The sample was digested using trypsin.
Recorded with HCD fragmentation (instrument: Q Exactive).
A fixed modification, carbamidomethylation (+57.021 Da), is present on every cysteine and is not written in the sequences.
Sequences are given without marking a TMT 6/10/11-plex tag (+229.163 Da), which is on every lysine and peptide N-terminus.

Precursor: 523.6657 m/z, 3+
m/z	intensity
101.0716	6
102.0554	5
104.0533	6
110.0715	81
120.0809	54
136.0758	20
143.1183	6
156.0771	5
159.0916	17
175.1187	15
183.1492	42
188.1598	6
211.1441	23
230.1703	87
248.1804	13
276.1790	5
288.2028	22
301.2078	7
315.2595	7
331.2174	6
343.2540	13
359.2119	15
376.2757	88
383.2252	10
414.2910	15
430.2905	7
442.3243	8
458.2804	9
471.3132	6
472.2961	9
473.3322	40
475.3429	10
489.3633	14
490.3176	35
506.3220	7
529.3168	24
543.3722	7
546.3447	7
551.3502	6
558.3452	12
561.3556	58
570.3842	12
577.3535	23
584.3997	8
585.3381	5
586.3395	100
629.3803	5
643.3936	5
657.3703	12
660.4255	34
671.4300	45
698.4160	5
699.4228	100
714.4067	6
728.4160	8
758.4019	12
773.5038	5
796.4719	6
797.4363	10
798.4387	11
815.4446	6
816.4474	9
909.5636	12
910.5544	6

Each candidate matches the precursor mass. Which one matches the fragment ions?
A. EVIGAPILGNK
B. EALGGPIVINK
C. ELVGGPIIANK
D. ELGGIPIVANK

D. In terms of matched b and y ions, the counts are 9 for A, 4 for B, 5 for C and 12 for D.

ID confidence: almost certain, 99%
Peak identities: imm. E = 102.0554; tag ion = 230.1703; a1 = 331.2174; b1 = 359.2119; y1 = 376.2757; b2 = 472.2961; y2 = 490.3176; b3 = 529.3168; a4 = 558.3452; y3 = 561.3556; b4 = 586.3395; y4-NH3 = 643.3936; y4 = 660.4255; a5 = 671.4300; b5 = 699.4228; y5 = 773.5038; b6 = 796.4719; b7 = 909.5636